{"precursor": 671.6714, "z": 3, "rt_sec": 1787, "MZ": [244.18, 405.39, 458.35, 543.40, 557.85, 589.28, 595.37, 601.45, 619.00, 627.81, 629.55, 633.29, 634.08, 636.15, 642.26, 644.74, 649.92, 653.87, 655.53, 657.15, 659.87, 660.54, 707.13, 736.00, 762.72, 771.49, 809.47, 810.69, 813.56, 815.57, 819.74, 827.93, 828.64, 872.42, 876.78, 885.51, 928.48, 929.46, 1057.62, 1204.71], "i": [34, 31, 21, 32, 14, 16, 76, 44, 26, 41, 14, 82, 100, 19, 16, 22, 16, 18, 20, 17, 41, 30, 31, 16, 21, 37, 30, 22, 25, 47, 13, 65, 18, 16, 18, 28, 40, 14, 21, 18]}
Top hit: DDKLEAHFEDGNVVSIPK
Posterior probability: 0.99
Other candidates: none found
Elemental formula: C88H137N23O31
Calculated mass: 2011.9851 Da
Precursor mass error: +3.6 ppm
Backbone bonds with an ion: 11 of 17
Protein: Phosphodiesterase (Tb09.160.3590, Q38F46)
Protein positions: 262-279
Measured neutral mass: 2011.992 Da
Peak labels: 244.18 = y2 | 543.40 = y5 | 813.56 = y8 | 928.48 = y9 | 1057.62 = y10 | 1204.71 = y11 | 707.13 = y13^2+ | 771.49 = y14^2+ | 827.93 = y15^2+ | 595.37 = y16^3+ | 809.47 = b7 | 405.39 = b7^2+ | 629.55 = b11^2+ | 736.00 = b13^2+ | 885.51 = b16^2+ | 929.46 = y9 iso1

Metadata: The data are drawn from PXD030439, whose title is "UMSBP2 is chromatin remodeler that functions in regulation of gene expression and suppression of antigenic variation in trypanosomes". Sample origin: Trypanosoma brucei. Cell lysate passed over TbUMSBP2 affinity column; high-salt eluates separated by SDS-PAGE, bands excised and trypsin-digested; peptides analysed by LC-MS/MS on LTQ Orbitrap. The sample: material: cell lysate; treatment: affinity pull-down with TbUMSBP2 bait; extract: high-salt eluate, SDS-PAGE gel band, tryptic digest. Proteins were subjected to digestion with trypsin. These are CID spectra acquired on LTQ Orbitrap. Expect fragment mass errors of up to 0.5 m/z.